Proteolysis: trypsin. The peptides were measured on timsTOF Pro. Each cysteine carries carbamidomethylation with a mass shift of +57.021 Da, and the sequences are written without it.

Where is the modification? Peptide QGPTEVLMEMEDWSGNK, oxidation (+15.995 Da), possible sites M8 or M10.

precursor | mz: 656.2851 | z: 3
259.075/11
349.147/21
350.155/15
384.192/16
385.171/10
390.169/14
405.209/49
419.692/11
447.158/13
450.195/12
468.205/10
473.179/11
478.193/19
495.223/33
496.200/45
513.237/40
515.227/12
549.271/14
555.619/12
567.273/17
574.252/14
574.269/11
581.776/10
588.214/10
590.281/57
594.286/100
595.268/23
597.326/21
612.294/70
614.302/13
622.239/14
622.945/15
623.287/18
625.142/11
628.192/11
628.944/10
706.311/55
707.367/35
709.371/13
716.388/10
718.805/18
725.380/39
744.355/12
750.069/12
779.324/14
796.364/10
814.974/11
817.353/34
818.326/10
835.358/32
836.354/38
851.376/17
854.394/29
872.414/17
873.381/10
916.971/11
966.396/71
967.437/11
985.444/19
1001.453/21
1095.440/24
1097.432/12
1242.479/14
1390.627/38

QGPTEVLM[Oxidation]EMEDWSGNK, with M8 as the site. Take y8 at 966.396, b9 at 1001.453 and y9 at 1095.440: this evidence fits M8 and not M10.

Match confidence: 0.99
Fragment ions: 384.192 [b4] | 385.171 [int(GPTE)] | 390.169 [int(LM[Oxidation]E)] | 405.209 [y4] | 495.223 [b5-H2O] | 496.200 [b5-NH3] | 513.237 [b5] | 574.269 [y5-NH3] | 594.286 [b6-H2O] | 595.268 [b6-NH3] | 612.294 [b6] | 706.311 [y6] | 707.367 [b7-H2O] | 718.805 [y12-H2O^2] | 725.380 [b7] | 817.353 [y7-H2O] | 818.326 [y7-NH3] | 835.358 [y7] | 854.394 [b8-H2O] | 872.414 [b8] | 966.396 [y8] | 1001.453 [b9] | 1095.440 [y9] | 1242.479 [y10] | 1390.627 [y12-CH4SO]